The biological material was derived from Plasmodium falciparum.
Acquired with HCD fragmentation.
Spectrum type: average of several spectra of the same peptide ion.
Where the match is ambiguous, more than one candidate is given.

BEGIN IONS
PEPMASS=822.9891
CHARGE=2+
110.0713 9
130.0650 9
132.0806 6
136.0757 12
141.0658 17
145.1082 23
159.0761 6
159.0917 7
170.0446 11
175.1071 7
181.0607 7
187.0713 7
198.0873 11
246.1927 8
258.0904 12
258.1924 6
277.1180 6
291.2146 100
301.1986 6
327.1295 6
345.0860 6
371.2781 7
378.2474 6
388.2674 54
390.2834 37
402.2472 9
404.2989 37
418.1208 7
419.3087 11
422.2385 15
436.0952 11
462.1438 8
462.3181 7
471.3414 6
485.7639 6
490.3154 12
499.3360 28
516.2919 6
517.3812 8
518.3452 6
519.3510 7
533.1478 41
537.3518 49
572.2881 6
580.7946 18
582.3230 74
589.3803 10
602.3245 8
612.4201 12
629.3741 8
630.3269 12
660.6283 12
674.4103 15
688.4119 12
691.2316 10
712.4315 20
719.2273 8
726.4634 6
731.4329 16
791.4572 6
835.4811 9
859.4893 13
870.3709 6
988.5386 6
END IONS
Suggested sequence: [+144.1021]-ILQLNQC[+57.0215]NILK[+144.1021], firm
Molecular formula: C67[13C]6H129N19[15N]2O19S
Calculated monoisotopic mass: 1643.9636 Da
Explained intensity: 25%
Backbone bonds with an ion: 9 of 10
Protein match: Dual 3',5'-cyclic-AMP and -GMP phosphodiesterase beta (PDEbeta, Q8I6Z7)
Protein positions: 927-937
Organism: Plasmodium falciparum
Order not fixed by the main ion series: C7-N8
Explained peaks: y1 = 291.21; y2 = 404.30; b3 = 499.34; whole tag = 145.11; b4 = 612.42; y3 = 517.38; b2 = 371.28; a3 = 471.34; y5 = 791.46; b1 = 258.19; b5 = 726.46